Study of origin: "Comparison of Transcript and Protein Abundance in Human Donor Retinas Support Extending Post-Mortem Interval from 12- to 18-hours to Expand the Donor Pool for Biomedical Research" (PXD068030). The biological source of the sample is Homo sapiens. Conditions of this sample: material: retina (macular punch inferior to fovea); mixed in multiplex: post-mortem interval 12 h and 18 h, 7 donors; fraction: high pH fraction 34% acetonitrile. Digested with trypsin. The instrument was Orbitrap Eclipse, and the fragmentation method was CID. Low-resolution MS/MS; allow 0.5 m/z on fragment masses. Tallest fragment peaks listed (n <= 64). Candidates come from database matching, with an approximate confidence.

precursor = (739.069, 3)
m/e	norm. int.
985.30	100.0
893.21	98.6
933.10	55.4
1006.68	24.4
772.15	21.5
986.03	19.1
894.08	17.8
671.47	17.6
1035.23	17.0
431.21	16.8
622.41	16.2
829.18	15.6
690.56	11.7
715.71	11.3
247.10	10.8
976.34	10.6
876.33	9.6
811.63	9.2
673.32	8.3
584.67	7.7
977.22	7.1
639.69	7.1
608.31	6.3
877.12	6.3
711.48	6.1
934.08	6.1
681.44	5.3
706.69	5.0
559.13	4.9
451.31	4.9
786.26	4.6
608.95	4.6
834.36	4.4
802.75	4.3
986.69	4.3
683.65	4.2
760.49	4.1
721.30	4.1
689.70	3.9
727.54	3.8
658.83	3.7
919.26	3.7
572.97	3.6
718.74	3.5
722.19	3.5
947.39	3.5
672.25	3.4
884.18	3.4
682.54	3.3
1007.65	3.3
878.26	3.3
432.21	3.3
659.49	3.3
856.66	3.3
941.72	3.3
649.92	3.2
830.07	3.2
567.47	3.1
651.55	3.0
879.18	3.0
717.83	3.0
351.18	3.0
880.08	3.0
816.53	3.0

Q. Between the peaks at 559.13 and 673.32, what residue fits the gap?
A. A gap of 114.19 fits asparagine (N), residue mass 114.04.

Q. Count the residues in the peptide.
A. It contains 18 residues.

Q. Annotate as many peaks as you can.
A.
985.30  b16^2+
893.21  b14^2+
772.15  b12^2+
431.21  y4
829.18  b13^2+
715.71  b11^2+
247.10  y2
976.34  b16-H2O^2+
673.32  y6
608.31  b9^2+
559.13  y5
786.26  y7
658.83  b10^2+
432.21  y4 13C
941.72  b15^2+

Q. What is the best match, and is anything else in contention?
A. [+304.2071]-QGAIYHGLATLLNQPSPM
Conf.: high, 99%

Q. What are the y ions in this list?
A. y2, y4, y5, y6 and y7.

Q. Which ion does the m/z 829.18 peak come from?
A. That peak, m/z 829.18, is b13^2+: the first 13 residues (QGAIYHGLATLLN), charge 2+.